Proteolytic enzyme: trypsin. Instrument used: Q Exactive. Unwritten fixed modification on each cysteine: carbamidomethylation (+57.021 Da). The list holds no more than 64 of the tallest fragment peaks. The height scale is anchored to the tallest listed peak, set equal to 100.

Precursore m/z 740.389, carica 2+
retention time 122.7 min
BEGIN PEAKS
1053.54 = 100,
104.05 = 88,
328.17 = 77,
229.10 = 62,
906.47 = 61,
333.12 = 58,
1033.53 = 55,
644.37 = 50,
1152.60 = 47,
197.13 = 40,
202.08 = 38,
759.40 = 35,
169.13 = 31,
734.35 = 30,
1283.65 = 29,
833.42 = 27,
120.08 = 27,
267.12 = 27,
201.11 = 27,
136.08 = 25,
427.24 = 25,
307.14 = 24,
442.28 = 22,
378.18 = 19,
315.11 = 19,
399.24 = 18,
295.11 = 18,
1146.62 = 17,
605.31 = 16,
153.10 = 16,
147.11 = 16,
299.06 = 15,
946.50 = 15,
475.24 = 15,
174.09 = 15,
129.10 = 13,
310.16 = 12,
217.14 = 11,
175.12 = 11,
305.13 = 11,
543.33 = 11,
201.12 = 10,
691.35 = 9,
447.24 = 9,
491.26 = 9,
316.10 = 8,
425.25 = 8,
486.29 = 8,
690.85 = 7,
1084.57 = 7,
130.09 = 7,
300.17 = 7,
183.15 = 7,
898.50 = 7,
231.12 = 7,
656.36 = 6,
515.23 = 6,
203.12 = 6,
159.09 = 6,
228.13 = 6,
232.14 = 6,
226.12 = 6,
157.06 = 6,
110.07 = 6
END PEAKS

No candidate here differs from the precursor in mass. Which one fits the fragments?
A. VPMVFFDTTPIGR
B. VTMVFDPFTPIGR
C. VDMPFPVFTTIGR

Candidate A, VPMVFFDTTPIGR.

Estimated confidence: firm
Labelled peaks: 104.05 imm(M) | 120.08 imm(F) | 169.13 a2 | 175.12 y1 | 197.13 b2 | 201.11 internal PM-CO | 203.12 internal MV-CO | 229.10 internal PM | 231.12 internal MV | 232.14 y2 | 300.17 a3 | 310.16 b3-H2O | 328.17 b3 | 399.24 a4 | 425.25 y4-NH3 | 427.24 b4 | 442.28 y4 | 475.24 internal PMVF | 543.33 y5 | 644.37 y6 | 690.85 y12++ | 691.35 y12++ isotope | 759.40 y7 | 906.47 y8 | 1053.54 y9 | 1152.60 y10 | 1283.65 y11
Likely also present: NSMISLVENLACK/2 at m/z 739.87, with 147.11 y1 | 202.08 b2 | 307.14 y2 | 333.12 b3 | 378.18 y3 | 491.26 y4 | 605.31 y5 | 734.35 y6 | 833.42 y7 | 946.50 y8 | 1033.53 y9 | 1146.62 y10